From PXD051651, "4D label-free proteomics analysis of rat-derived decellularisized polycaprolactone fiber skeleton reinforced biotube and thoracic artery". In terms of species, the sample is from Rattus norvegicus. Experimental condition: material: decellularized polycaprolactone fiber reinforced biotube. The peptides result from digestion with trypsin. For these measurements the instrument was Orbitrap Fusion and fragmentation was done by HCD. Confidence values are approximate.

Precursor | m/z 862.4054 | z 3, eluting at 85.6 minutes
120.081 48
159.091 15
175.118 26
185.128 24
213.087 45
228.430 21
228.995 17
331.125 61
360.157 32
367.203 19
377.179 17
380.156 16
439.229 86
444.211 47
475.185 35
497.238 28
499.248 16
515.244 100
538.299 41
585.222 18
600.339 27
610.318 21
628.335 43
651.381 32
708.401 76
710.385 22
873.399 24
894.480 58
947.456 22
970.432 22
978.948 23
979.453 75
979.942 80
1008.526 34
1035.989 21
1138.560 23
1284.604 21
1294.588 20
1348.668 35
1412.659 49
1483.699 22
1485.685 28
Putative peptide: SDQIALPDFN[Deamidated]AGAM[Oxidation]ENWGLVTYR
Confidence in the match: 90%
Other possibilities: SDQIALPDFNAGAM[Oxidation]ENWGLVTYR at M+1 (5%)
Mods: deamidation on N10 and oxidation on M14 | Theoretical neutral mass: 2584.1904 Da | Mass error: +1.5 ppm | Cleavages seen: 15 of 22 | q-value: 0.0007 | Source protein: Aminopeptidase N (Anpep, P15684) | Location: 340-362 | Species: Rattus norvegicus
Labelled peaks (best match): y1 +R 175.118, y3 +TY 439.229, y4 +V 538.299, y5 +L 651.381, y6 +G 708.401, y7 +W 894.480, y8 +N 1008.526, y10 +M[Oxidation]E 1284.604, y12 +GA 1412.659, y13 +A 1483.699, y15^2 +FN[Deamidated] 873.399, y17^2 +PD 979.453, y18^2 +L 1035.989, b3 +SDQ 331.125, b4 +I 444.211, b5 +A 515.244, b6 +L 628.335, y12-CH4SO 1348.668, b5-H2O 497.238, b6-H2O 610.318, a6 600.339, internal IA 185.128, internal PD 213.087, internal PDF 360.157, internal PDFN[Deamidated] 475.185, Imm-F 120.081, Imm-W 159.091